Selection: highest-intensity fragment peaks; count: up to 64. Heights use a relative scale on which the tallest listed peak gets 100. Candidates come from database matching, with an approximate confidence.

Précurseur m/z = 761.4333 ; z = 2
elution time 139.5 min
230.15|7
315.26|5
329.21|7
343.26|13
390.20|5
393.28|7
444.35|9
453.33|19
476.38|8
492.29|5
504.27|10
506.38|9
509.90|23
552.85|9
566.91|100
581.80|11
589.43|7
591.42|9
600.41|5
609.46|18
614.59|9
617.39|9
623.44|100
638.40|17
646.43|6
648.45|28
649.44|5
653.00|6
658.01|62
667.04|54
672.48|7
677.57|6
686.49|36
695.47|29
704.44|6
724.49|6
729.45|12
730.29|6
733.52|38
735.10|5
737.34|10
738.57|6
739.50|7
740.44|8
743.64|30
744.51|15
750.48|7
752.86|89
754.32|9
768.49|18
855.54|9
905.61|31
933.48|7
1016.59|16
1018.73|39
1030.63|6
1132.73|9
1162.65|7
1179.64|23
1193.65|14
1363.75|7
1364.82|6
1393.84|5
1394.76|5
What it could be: {"[TMT6plex]-LPNLTHLNLSGN": "very strong, 99%"}
Formula: C64[13C]4H113N18[15N]O20
Share of listed intensity explained: 56%
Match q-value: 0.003
Source protein: Acidic leucine-rich nuclear phosphoprotein 32 family member B (ANP32B, Q92688)
Protein positions: 87-98
Observed mass: 1520.852 Da
Residues the ladder does not order: P2-L4
Ions assigned:
315.26,a1
343.26,b1
390.20,y4
453.33,b6++
504.27,y5
509.90,b7++
566.91,b8++
600.41,y6-NH3
617.39,y6
623.44,b9++
667.04,b10++
695.47,b11++
737.34,y7-NH3
740.44,a5
750.48,b5-H2O
752.86,precursor-H2O++
754.32,y7
768.49,b5
855.54,y8
905.61,b6
1018.73,b7
1132.73,b8
1162.65,y11-NH3
1179.64,y11

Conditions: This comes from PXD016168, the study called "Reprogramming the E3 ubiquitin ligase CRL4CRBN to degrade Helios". Taxon: Homo sapiens. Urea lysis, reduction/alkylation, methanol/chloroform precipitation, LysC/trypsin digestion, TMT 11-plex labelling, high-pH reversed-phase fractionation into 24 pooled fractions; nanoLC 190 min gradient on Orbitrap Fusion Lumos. Conditions of this sample: run type: fraction series; strain: Jurkat; material: cells; health: T-cell acute lymphoblastic leukemia cell line; time: 4 hours; tmt channels: vehicle (DMSO) x3, ALV1 1 µM, ALV2 1 µM; fraction: 15. The digest was prepared with trypsin. How were the spectra acquired? On Orbitrap Fusion Lumos, using CID. Expect fragment mass errors of up to 0.5 m/z.